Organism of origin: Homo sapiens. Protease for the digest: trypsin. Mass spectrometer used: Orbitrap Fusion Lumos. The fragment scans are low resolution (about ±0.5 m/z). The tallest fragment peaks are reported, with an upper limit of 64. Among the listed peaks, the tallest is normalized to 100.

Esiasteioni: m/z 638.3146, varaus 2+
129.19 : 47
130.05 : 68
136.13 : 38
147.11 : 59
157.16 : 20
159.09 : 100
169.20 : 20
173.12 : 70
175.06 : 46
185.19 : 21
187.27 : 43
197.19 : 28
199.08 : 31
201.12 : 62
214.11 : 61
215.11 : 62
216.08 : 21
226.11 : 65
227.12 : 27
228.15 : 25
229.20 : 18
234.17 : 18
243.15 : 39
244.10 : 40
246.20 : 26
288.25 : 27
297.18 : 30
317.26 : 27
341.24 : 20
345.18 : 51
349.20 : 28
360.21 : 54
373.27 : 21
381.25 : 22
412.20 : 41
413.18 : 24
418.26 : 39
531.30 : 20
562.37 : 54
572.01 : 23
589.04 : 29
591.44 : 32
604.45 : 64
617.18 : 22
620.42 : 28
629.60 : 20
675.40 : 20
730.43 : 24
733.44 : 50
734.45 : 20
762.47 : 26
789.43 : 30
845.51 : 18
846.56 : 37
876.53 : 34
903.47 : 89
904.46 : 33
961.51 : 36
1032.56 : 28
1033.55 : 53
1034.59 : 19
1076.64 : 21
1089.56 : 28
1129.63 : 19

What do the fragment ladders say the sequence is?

The uncharged mass of the precursor at m/z 638.3146 (2+) is 1274.615 Da.

From the C-terminus, the y series, with water plus one proton (19.018) as its origin:
y1 147.11: +128.09 = K/Q
y2 246.20: +99.09 = V
y3 317.26: +71.06 = A
y4 418.26: +101.00 = T
y5 604.45: +186.19 = W
y6 733.44: +128.99 = E
y7 846.56: +113.12 = L/I
y8 961.51: +114.95 = D
y9 1032.56: +71.05 = A
From the last y ion up to MH+: 243.06 = maybe D + K/Q, or E + N, or G + W, or R + S; order not shown

So far the sequence reads [243.06]ADLEWTAV(K/Q), with masses in place of the unread parts. Read L as L or I.

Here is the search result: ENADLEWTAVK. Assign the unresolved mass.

EN weighs 243.086, for the gap of 243.06.
Whole peptide: calculated 1274.614 Da, measured 1274.615.

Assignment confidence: very high, 99%
Peak assignments: 129.19 is y(1)-H2O | 147.11 is y(1) | 159.09 is W immonium | 226.11 is b(2)-H2O | 244.10 is b(2) | 246.20 is y(2) | 297.18 is b(3)-H2O | 317.26 is y(3) | 412.20 is b(4)-H2O | 418.26 is y(4) | 604.45 is y(5) | 629.60 is precursor-H2O^2 | 733.44 is y(6) | 734.45 is y(6) M+1 | 846.56 is y(7) | 961.51 is y(8) | 1032.56 is y(9) | 1129.63 is b(10) or y(10)-NH3